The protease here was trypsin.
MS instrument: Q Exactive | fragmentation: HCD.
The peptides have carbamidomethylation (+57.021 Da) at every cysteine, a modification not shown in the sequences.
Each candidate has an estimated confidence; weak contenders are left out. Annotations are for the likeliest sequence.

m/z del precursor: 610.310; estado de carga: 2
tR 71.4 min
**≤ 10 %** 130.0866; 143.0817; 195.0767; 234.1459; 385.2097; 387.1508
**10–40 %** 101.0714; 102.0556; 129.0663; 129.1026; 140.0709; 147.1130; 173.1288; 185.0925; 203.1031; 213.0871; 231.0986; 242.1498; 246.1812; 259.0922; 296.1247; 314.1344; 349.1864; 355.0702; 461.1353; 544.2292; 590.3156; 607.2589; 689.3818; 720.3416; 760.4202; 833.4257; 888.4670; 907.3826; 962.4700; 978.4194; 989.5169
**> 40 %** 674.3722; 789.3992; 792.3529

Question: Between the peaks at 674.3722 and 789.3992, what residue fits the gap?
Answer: They sit 115.0270 apart, and that matches aspartate (D) (residue mass 115.0269).

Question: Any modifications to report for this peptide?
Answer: No, none.

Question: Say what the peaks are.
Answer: 102.06 (a1); 129.10 (y1-H2O); 130.09 (y1-NH3); 147.11 (y1); 203.10 (a2); 213.09 (b2-H2O); 231.10 (b2); 246.18 (y2); 259.09 (int(EE)); 314.13 (b3-H2O); 674.37 (y6); 789.40 (y7); 888.47 (y8); 989.52 (y9)

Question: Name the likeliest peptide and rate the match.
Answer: ETTVDGEELVK [fairly high]

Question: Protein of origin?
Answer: Kinesin family member 11 (KIF11, A0A8V0ZCA0, Gallus gallus), residues 403 to 413 (other genes whose proteins hold it: 3).

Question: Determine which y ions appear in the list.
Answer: y1, y2, y6, y7, y8 and y9.